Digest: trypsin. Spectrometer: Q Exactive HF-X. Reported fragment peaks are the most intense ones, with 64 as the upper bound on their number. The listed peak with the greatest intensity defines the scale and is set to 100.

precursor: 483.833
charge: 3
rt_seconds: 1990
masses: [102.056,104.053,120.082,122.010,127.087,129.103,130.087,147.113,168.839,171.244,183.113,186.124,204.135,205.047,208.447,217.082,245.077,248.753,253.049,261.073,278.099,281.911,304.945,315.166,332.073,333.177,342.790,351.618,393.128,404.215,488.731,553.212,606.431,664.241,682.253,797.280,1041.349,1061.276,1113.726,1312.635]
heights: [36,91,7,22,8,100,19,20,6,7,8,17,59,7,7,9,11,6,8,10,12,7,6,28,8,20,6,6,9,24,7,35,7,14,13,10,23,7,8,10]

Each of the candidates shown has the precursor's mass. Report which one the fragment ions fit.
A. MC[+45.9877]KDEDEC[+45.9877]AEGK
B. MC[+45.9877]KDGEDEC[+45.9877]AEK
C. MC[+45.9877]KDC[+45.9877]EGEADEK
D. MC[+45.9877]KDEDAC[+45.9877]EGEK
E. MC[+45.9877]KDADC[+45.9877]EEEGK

A
Matches (b and y ions) = 8 for A, 2 for B, 2 for C, 5 for D and 4 for E.

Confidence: 0.99
Assigned peaks:
- E immonium, 102.056
- M immonium, 104.053
- y1-H2O, 129.103
- y1-NH3, 130.087
- y1, 147.113
- y2-H2O, 186.124
- y2, 204.135
- internal-DE-CO, 217.082
- internal-DE, 245.077
- a2, 253.049
- internal-C[+45.9877]K, 278.099
- y3-H2O, 315.166
- y3, 333.177
- internal-C[+45.9877]KD, 393.128
- y4, 404.215
- y5, 553.212
- y6-H2O, 664.241
- y6, 682.253
- y7, 797.280
- y9, 1041.349